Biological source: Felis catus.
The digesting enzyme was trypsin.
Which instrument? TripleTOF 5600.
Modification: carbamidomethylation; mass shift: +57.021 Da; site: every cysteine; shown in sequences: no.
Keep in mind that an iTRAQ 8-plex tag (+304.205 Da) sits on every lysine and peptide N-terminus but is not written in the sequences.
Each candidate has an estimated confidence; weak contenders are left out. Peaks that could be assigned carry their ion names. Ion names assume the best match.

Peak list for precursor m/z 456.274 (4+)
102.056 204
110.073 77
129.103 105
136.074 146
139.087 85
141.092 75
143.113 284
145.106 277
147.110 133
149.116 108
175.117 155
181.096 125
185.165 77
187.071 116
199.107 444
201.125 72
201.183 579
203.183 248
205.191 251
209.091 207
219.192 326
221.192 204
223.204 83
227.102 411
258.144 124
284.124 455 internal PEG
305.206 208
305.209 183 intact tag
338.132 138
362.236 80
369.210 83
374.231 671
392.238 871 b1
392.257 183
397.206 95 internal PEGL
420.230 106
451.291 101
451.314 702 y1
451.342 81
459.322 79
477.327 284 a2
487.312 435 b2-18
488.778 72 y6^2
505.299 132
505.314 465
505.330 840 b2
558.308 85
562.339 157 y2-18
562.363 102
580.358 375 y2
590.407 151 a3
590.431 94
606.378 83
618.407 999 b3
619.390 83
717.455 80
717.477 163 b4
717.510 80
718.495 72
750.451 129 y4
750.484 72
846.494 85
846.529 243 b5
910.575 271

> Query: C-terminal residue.
Lysine (K).

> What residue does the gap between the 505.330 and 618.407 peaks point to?
Subtraction gives 113.077, which matches the residue mass of leucine or isoleucine (L/I) (113.084).

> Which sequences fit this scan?
SLLVEPEGLEK
ID confidence: 95%